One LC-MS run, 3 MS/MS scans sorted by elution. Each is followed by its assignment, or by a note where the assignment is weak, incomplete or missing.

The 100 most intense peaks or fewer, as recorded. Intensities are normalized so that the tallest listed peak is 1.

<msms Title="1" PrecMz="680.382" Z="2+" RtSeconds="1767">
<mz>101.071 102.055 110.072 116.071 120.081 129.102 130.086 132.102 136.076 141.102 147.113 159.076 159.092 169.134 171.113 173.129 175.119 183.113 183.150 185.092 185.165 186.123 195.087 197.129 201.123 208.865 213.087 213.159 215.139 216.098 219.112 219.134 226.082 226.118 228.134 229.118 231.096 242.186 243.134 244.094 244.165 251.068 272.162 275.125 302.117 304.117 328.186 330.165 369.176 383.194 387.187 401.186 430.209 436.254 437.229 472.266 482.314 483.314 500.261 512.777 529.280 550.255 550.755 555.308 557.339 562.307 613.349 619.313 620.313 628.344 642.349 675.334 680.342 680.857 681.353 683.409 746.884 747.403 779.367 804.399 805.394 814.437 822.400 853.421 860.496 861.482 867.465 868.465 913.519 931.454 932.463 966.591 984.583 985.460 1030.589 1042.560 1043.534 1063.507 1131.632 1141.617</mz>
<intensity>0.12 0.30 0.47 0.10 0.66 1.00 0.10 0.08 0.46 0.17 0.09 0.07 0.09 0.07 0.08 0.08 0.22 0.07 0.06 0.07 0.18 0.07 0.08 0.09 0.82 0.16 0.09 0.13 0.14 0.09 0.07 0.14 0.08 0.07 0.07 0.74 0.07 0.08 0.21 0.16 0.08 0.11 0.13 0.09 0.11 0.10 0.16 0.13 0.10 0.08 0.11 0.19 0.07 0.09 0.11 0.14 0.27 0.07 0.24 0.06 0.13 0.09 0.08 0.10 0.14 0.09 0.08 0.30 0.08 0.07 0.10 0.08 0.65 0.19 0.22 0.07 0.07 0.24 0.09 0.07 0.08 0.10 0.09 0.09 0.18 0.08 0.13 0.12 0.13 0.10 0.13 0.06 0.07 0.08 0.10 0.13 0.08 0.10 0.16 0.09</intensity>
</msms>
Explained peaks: nothing assigned
Sequences that fit: not identified

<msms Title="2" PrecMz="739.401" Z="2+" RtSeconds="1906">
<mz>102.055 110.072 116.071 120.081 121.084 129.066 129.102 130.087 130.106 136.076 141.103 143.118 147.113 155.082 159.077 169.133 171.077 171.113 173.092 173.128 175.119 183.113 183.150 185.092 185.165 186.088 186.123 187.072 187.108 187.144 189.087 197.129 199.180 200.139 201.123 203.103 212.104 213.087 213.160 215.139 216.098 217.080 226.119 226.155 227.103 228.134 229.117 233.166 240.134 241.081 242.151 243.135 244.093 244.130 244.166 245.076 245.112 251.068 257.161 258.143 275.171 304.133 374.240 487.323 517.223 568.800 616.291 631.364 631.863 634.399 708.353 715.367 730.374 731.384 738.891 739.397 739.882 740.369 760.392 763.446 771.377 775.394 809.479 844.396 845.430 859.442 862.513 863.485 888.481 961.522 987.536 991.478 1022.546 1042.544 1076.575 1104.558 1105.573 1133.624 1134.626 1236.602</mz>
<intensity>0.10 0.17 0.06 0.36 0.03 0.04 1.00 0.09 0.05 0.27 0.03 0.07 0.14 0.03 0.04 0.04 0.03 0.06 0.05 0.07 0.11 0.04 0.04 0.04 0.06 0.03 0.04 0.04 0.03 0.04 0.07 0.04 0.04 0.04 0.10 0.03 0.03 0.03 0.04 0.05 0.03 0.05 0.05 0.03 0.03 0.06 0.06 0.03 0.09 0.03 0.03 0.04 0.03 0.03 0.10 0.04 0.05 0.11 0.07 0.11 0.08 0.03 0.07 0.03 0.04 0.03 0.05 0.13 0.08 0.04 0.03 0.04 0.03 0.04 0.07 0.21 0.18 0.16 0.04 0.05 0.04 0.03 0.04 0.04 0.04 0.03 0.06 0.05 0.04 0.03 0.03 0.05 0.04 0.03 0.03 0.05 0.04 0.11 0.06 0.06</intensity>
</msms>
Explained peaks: 147.113 -> y1 +K | 275.171 -> y2 +Q | 487.323 -> y4 +VI | 1104.558 -> y10 | 374.240 -> b3 +IFI | 991.478 -> b9 | 129.102 -> y1-H2O | 130.087 -> y1-NH3 | 257.161 -> y2-H2O | 258.143 -> y2-NH3 | 233.166 -> a2 | 739.397 -> prec^2 | 102.055 -> E immonium | 120.081 -> F immonium | 121.084 -> F immonium M+1 | 130.106 -> y1-H2O M+1
Sequences that fit:
1. IFIASDNTEVIQK | very weak, 35%

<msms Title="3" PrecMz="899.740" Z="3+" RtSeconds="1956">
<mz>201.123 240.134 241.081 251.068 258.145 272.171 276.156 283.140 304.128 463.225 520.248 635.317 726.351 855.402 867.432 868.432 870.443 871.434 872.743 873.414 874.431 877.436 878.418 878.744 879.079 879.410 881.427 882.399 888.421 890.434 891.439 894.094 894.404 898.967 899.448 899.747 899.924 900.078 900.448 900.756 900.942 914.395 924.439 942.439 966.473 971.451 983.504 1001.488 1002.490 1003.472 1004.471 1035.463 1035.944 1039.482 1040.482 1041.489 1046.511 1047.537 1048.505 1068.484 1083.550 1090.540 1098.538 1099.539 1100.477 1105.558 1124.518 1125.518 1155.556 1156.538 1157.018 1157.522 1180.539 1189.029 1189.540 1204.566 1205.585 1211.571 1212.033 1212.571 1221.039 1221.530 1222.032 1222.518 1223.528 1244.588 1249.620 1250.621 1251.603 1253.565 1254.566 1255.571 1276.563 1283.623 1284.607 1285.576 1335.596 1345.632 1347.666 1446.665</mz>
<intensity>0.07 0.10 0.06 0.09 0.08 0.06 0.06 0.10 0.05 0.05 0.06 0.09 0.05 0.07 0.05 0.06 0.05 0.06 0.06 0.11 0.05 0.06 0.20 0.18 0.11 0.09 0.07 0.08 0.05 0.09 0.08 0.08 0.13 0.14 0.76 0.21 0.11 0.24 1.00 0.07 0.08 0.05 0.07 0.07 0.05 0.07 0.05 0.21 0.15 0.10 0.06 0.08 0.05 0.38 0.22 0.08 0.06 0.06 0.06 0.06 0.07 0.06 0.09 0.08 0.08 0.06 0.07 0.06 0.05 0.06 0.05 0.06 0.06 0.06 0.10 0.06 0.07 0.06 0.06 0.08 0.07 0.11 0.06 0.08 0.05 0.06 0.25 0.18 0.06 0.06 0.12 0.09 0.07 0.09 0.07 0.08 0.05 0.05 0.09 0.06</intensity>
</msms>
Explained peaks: 276.156 -> y2 +EK | 914.395 -> y14^2 | 1035.463 -> y16^2 +EL | 1156.538 -> y18^2 +LE | 1221.039 -> y19^2 +E | 870.443 -> b7 | 258.145 -> y2-H2O | 882.399 -> y14-CH4SO^2 | 1124.518 -> y18-CH4SO^2 | 1212.033 -> y19-H2O^2 | 1276.563 -> y20-NH3^2 | 240.134 -> b2-NH3 | 878.418 -> b14-NH3^2 | 899.747 -> prec^3 | 900.078 -> prec^3 M+1 | 1221.530 -> y19^2 M+1 | 1222.032 -> y19^2 M+2
Sequences that fit:
1. KQELEELLNDQM[Oxidation]ERFDEEEEK | weak, 55%

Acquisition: The sample material stems from Pocillopora acuta. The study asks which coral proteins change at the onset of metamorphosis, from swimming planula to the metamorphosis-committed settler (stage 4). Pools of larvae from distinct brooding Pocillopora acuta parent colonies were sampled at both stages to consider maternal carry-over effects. Sample details: material: whole larvae (pool of 10); time: planula larva. The protease used was trypsin. Fragmentation by HCD; spectra measured on Q Exactive HF.